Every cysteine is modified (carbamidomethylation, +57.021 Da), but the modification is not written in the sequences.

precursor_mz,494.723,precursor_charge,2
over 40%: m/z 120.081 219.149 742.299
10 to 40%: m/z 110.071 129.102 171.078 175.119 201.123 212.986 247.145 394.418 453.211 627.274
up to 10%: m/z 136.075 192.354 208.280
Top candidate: VFDSSYDR
Reliability: 98%
Chemical formula: C43H61N11O16
Calculated monoisotopic mass: 987.4298 Da
Bond coverage: 4 of 7
Organism: Acinetobacter junii
Order not shown by the fragments: V1-F2, Y6-D7
Peak assignments:
- imm(F), 120.08
- y6, 742.30
- a2, 219.15
- y5, 627.27
- y1, 175.12
- b2, 247.15
- y3, 453.21
- imm(Y), 136.08

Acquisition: The proteins underwent trypsin digestion. Recorded on Q Exactive HF.